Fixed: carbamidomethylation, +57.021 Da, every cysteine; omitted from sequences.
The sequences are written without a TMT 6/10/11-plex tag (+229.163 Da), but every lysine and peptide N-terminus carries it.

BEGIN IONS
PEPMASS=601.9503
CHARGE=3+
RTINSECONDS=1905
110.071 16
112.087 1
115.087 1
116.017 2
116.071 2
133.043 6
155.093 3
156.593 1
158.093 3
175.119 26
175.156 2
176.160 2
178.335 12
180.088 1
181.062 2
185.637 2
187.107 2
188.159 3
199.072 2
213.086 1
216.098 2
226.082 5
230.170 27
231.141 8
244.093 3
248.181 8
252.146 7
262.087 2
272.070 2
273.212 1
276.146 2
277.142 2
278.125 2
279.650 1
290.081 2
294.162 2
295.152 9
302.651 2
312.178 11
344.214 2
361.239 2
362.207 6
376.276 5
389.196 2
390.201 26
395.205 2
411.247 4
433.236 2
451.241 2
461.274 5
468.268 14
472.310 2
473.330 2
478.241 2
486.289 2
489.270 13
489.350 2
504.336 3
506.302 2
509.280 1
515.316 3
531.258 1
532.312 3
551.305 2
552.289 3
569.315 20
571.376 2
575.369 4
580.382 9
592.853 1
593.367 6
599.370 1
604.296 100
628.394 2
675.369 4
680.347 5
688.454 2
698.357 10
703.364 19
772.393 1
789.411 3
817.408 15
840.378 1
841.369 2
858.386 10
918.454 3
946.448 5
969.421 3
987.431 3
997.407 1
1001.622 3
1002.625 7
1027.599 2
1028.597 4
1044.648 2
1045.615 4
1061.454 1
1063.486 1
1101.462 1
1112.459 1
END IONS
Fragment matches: 110.071 is H immonium, 112.087 is R-NH3 immonium, 133.043 is C(cam) immonium, 156.593 is y2^2, 158.093 is y1-NH3, 175.119 is y1, 216.098 is internal-NE-CO, 226.082 is internal-NE-H2O, 230.170 is intact tag, 244.093 is internal-NE, 262.087 is internal-EC-CO, 272.070 is internal-EC-H2O, 290.081 is internal-EC, 295.152 is y2-NH3, 312.178 is y2, 362.207 is a1, 390.201 is b1, 395.205 is internal-TGVH, 411.247 is y3, 451.241 is y4-NH3, 461.274 is a2, 468.268 is y4, 489.270 is b2, 551.305 is y5-H2O, 552.289 is y5-NH3, 569.315 is y5, 604.296 is b3, 675.369 is a4, 680.347 is y6-H2O, 698.357 is y6, 703.364 is b4, 789.411 is a5, 817.408 is b5, 840.378 is y7-H2O, 841.369 is y7-NH3, 858.386 is y7, 918.454 is a6, 946.448 is b6, 969.421 is y8-H2O, 987.431 is y8
Shortlist:
1. CVDVNECETGVHR (0.99)
Mods: only the fixed ones
Formula: C69[13C]4H119N22[15N]O26S2
Cleavages seen: 12 of 12
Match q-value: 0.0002
Protein's organism: Homo sapiens
Precursor neutral mass: 1802.829 Da
Order not shown by the fragments: none

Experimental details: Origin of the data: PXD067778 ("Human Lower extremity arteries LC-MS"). The sample analysed here came from Homo sapiens. Sample conditions: material: lower extremity artery. The peptides come from proteins digested with trypsin. Fragmentation was carried out by HCD, with TripleTOF 5600 as the instrument.